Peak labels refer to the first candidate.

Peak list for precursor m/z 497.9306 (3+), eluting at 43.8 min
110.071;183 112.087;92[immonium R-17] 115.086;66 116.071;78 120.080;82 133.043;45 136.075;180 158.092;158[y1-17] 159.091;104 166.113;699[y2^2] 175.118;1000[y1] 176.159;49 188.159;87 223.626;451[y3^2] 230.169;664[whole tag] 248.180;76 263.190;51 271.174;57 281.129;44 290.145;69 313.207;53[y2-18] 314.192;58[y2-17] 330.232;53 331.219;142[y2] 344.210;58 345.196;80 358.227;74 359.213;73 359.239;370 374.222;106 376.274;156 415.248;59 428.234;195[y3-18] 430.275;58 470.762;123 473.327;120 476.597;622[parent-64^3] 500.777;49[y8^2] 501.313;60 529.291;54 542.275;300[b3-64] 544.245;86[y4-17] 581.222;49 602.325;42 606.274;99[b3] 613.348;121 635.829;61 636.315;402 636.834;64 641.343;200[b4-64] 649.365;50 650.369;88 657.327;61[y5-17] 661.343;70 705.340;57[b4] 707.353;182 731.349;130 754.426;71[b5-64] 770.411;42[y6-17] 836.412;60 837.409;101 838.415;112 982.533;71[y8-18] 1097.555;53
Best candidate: (+229.16)-M(+15.99)DNVLIDDRR
Chance of being right: 99%
Modifications: a TMT 6/10/11-plex tag on the N-terminus and oxidation on M1
Molecular formula: C58[13C]4H107N18[15N]O21S
Calculated mass: 1490.7714 Da
Precursor error: -1.0 ppm
Intensity explained: 55%
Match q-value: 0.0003
Source protein: Peptidyl-prolyl cis-trans isomerase-like 4 (Ppil4, Q9CXG3)
Protein positions: 301-310
Stretches of unproven order: M1-D2, L5-D7

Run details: Derived from Mus musculus. Recorded for this sample: material: CD4+ T cell blasts; extract: streptavidin affinity purification; mixed: p110δ-AviTag vs control pull-down, unstimulated vs TCR-stimulated. Cleaved with trypsin. Fragmentation: HCD; instrument: Q Exactive Plus.